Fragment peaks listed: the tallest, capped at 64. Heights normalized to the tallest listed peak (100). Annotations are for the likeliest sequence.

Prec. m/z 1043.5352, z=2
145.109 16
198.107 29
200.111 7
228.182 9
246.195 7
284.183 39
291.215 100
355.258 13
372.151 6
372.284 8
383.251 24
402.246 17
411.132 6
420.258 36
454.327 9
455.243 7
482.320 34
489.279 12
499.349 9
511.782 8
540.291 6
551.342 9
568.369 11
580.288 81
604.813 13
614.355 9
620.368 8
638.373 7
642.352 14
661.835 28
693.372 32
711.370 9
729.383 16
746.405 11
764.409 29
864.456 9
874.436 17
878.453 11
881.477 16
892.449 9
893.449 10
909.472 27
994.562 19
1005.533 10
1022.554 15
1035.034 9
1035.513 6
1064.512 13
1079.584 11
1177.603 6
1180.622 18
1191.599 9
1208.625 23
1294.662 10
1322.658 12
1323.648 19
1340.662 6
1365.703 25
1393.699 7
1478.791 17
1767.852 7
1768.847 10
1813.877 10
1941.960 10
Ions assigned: y1 +K(itraq4) = 291.215, y2 +E = 420.258, y3 +C(cam) = 580.288, y4 +L = 693.372, y5 +A = 764.409, y6 +N = 878.453, y8 +GE = 1064.512, y9 +L = 1177.603, y10 +Y = 1340.662, b3 +(itraq4)-RVV = 499.349, b5 +C(cam)S = 746.405, b6 +Y = 909.472, b7 +L = 1022.554, b7^2+ = 511.782, b8 +G = 1079.584, b8^2+ = 540.291, b9 +E = 1208.625, b9^2+ = 604.813, b10 +N = 1322.658, b10^2+ = 661.835, b11 +A = 1393.699, y2-18 = 402.246, y10-17 = 1323.648, y14-18 = 1767.852, y14-17 = 1768.847, b2-17 = 383.251, b3-17 = 482.320, b4-17 = 642.352, b5-17 = 729.383, b6-17 = 892.449, b7-17 = 1005.533, b9-17 = 1191.599, a2 = 372.284, a6 = 881.477, a7 = 994.562, a9 = 1180.622, a10 = 1294.662, a11 = 1365.703, precursor-17^2+ = 1035.034, int(GENA) = 372.151, int(C(cam)SY) = 411.132, tag ion = 145.109, b6-17 13C = 893.449
Proposed peptide: (itraq4)-RVVC(cam)SYLGENALC(cam)EK(itraq4) [high]
Modifications: an iTRAQ 4-plex tag on the N-terminus, carbamidomethylation on C4, carbamidomethylation on C13 and an iTRAQ 4-plex tag on K15
Molecular formula: C83[13C]6H148N24[15N]2O27S2
Calculated mass: 2085.0591 Da
Intensity explained: 76%
Bond coverage: 11 of 14
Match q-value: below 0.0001

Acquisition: Sampled organism(s): Mus musculus. Sample details: material: sperm; itraq mix: Cmtm4 knockout and wild type. Peptides were generated by digestion with trypsin. MS/MS acquired on Q Exactive.